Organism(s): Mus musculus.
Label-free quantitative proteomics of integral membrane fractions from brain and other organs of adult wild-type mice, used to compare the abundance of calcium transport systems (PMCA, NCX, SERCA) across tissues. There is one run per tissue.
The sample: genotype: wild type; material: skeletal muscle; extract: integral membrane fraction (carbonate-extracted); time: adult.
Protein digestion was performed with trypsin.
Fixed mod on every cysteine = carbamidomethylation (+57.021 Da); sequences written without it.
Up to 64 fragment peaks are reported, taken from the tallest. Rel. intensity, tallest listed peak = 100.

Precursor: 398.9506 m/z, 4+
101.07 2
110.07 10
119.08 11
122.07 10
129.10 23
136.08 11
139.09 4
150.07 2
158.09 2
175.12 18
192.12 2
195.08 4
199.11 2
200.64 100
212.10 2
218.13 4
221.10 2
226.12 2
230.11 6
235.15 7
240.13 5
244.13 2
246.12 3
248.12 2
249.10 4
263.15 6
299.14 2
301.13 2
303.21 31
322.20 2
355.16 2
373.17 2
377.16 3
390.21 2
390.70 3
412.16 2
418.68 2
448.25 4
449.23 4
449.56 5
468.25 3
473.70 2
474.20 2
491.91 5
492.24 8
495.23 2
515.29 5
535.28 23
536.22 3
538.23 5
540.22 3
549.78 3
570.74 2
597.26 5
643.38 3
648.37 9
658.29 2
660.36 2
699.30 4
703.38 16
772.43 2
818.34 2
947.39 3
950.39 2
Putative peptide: TQQHYYEKDPKR 0.99
Modified residues: none | Molecular formula: C70H105N21O22 | Calculated monoisotopic mass: 1591.7743 Da | Precursor error: -0.6 ppm | Observed mass: 1591.773 Da
Explained peaks:
imm(Q)	101.07
imm(H)	110.07
imm(Y)	136.08
y1-NH3+	158.09
y1+	175.12
y3-NH3++	192.12
y3++	200.64
b2-H2O+	212.10
b2+	230.11
int(KD)	244.13
b4++	248.12
int(HY)	301.13
y2+	303.21
y5++	322.20
int(EKD-H2O)	355.16
int(EKD)	373.17
y7++	468.25
b4+	495.23
y4+	515.29
y8++	549.78
b9++	597.26
y5+	643.38
b5+	658.29
y6+	772.43
b7+	950.39